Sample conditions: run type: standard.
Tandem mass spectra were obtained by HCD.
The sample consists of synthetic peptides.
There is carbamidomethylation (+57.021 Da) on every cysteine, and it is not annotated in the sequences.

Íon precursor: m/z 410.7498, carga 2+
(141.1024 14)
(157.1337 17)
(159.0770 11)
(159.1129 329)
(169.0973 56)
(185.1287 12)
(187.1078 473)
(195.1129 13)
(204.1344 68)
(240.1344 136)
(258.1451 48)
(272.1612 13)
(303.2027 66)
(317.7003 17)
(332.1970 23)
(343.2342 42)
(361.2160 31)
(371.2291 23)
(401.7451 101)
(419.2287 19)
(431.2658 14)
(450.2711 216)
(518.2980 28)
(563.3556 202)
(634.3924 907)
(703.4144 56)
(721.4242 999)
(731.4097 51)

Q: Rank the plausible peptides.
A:
  VSAIFVGK	0.99

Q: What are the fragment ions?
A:
| m/z | ion |
|---|---|
| 204.1344 | y(2) |
| 303.2027 | y(3) |
| 450.2711 | y(4) |
| 563.3556 | y(5) |
| 634.3924 | y(6) |
| 317.7003 | y(6) 2+ |
| 721.4242 | y(7) |
| 361.2160 | y(7) 2+ |
| 187.1078 | b(2) |
| 258.1451 | b(3) |
| 371.2291 | b(4) |
| 518.2980 | b(5) |
| 703.4144 | y(7)-H2O |
| 169.0973 | b(2)-H2O |
| 240.1344 | b(3)-H2O |
| 159.1129 | a(2) |
| 343.2342 | a(4) |
| 401.7451 | p-H2O 2+ |
| 157.1337 | internal AI-CO |
| 159.0770 | internal SA |
| 185.1287 | internal AI |
| 272.1612 | internal SAI |
| 332.1970 | internal AIF |
| 419.2287 | internal SAIF |
| 431.2658 | internal AIFV |

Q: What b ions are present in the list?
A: b2, b3, b4 and b5.

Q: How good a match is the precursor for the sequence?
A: With a calculated m/z of 410.7500, the error comes to -0.5 ppm.